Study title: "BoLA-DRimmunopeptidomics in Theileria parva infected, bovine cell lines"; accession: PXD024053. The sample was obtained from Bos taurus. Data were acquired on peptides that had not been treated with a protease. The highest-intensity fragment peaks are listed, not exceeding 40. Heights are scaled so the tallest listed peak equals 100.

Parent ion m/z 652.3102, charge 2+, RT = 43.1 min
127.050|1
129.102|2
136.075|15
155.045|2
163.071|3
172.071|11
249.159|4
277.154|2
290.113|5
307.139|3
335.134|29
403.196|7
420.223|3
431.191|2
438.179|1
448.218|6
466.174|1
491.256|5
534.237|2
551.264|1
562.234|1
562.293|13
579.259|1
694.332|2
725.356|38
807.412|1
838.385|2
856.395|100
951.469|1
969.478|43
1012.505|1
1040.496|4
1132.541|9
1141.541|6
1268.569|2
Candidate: GNYIMYARATSG 0.99
PTMs: none
Chemical formula: C56H86N16O18S
Monoisotopic mass: 1302.6027 Da
Precursor error: +2.4 ppm
Bond coverage: 8 of 11
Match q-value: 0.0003
Measured neutral mass: 1302.606 Da
Order not fixed by the main ion series: G1-N2, R8-A9, S11-G12
Annotated peaks:
127.050|1 "none"
129.102|2 "none"
136.075|15 "imm(Y)"
155.045|2 "b2-17"
163.071|3 "y2"
172.071|11 "b2"
249.159|4 "internal YI-28"
277.154|2 "internal YI"
290.113|5 "none"
307.139|3 "a3"
335.134|29 "b3"
403.196|7 "none"
420.223|3 "a4"
431.191|2 "b4-17"
438.179|1 "none"
448.218|6 "b4"
466.174|1 "none"
491.256|5 "y5"
534.237|2 "none"
551.264|1 "a5"
562.234|1 "b5-17"
562.293|13 "y6"
579.259|1 "b5"
694.332|2 "none"
725.356|38 "y7"
807.412|1 "none"
838.385|2 "y8-18"
856.395|100 "y8"
951.469|1 "none"
969.478|43 "none"
1012.505|1 "a9"
1040.496|4 "b9"
1132.541|9 "y10"
1141.541|6 "b10"
1268.569|2 "none"